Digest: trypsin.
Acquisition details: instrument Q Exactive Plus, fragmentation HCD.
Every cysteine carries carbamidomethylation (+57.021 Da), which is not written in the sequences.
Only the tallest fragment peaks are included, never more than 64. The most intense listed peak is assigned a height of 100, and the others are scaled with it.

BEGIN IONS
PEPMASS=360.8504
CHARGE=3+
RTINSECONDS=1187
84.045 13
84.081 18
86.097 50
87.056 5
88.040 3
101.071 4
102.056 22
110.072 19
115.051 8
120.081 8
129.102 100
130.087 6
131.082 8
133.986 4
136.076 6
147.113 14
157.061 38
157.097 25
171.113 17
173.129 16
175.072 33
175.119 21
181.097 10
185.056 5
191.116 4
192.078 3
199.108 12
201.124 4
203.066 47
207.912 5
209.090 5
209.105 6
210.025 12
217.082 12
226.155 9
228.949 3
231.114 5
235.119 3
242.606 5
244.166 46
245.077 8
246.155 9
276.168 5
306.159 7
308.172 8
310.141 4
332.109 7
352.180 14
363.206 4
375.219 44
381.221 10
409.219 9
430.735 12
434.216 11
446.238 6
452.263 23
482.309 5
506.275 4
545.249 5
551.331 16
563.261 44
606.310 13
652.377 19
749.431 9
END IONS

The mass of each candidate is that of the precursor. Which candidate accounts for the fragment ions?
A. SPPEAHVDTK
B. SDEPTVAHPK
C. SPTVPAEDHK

B - SDEPTVAHPK.

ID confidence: very high, 99%
Annotation: 129.10 [y1-H2O] | 203.07 [b2] | 244.17 [y2] | 375.22 [y7²⁺] | 175.07 [a2] | 452.26 [y4] | 102.06 [E immonium] | 652.38 [y6] | 110.07 [H immonium] | 84.08 [K-NH3 immonium] | 551.33 [y5] | 147.11 [y1] | 84.05 [E-H2O immonium] | 430.74 [y8-H2O²⁺] | 381.22 [y3] | 226.16 [y2-H2O] | 409.22 [int(TVAH)] | 749.43 [y7] | 308.17 [int(VAH)] | 306.16 [int(AHP)] | 332.11 [b3] | 130.09 [y1-NH3] | 276.17 [y5²⁺] | 185.06 [b2-H2O] | 506.28 [int(PTVAH)] | 191.12 [y3²⁺] | 88.04 [D immonium]